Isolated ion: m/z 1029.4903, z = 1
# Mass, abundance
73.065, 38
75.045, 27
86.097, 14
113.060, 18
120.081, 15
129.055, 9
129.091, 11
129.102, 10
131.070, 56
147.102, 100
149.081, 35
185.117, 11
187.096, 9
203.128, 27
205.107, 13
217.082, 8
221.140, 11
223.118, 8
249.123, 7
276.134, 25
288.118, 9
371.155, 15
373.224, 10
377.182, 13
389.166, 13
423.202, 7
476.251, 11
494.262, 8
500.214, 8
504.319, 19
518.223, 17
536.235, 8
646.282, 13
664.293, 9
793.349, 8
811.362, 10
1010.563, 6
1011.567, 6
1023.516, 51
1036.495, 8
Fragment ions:
b5-H2O+: 518.223
imm. F: 120.081
b4-H2O+: 371.155
b6-H2O+: 646.282
b4+: 389.166
internal TFQ: 377.182
y4-H2O+: 476.251
b7+: 811.362
b3+: 288.118
b6+: 664.293
b7-H2O+: 793.349
b5+: 536.235
y4+: 494.262
b2+: 217.082
internal FQF: 423.202
Interpretation: SEATFQFTV
Certainty: high
Next best: none found
PTMs: none
Calculated mass: 1028.4815 Da
Precursor mass error: +1.5 ppm
Intensity explained: 23%
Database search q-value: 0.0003
Stretches of unproven order: S1-E2, T8-V9

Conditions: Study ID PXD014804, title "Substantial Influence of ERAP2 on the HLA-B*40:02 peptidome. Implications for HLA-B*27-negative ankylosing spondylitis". Species sampled: Homo sapiens. Sample conditions: strain: HMy2.C1R transfected with HLA-B*40:02; material: B lymphoblastoid cells; extract: HLA class I-bound peptides (W6/32 immunoaffinity, acid elution). Enzyme field: none; sample not digested. The fragmentation method was HCD, and the measurements were made on Q Exactive.